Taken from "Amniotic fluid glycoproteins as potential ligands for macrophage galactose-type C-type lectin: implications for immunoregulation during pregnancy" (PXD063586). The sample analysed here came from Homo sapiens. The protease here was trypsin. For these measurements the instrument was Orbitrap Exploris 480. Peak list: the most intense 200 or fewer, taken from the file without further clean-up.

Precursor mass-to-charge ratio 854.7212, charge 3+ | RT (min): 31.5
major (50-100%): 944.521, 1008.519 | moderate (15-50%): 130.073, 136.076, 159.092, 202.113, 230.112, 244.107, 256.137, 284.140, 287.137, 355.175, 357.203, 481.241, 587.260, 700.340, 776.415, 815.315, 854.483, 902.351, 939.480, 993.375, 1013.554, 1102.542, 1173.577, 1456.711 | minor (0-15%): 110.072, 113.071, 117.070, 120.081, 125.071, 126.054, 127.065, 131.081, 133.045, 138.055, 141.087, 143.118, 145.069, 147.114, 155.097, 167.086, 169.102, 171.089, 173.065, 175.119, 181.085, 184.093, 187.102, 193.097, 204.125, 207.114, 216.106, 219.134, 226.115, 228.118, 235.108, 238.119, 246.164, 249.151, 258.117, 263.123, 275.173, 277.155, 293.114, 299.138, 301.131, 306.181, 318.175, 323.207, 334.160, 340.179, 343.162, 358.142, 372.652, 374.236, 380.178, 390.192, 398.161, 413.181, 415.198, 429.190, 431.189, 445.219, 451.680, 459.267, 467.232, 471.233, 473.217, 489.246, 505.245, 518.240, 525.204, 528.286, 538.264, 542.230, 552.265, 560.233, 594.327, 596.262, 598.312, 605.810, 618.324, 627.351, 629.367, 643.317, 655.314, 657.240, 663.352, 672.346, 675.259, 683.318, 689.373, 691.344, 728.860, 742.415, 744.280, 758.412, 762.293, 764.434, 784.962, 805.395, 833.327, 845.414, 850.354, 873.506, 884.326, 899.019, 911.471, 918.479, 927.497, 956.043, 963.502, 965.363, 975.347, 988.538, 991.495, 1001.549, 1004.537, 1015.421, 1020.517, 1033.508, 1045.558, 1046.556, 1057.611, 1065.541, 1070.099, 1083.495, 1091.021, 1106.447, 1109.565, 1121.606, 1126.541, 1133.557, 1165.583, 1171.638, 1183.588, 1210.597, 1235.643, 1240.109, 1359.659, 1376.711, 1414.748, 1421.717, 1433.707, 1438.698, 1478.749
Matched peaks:
133.045,imm(C(cam))
136.076,imm(Y)
147.114,y(1)
159.092,imm(W)
230.112,internal-AGT
287.137,internal-GAGT
343.162,internal-VDQ
355.175,internal-PWA
374.236,y(3)
413.181,b(5)-H2O
431.189,b(5)
518.240,internal-PWAY
560.233,b(6)
675.259,b(7)
728.860,y(12)^2+
744.280,b(8)-H2O
758.412,y(7)-H2O
762.293,b(8)
776.415,y(7)
815.315,b(9)-H2O
833.327,b(9)
939.480,y(8)
975.347,b(10)-H2O
1102.542,y(9)
1106.447,b(11)
1173.577,y(10)
1359.659,y(11)
1438.698,y(12)-H2O
1456.711,y(12)
What it could be: {"(+57.02)-SGAGTEDSAC(+57.02)IPWAYYSTVDQVK": "40%", "SGAGTE(+57.02)DSAC(+57.02)IPWAYYSTVDQVK": "10%"}
Too few site-determining ions to place the modification firmly.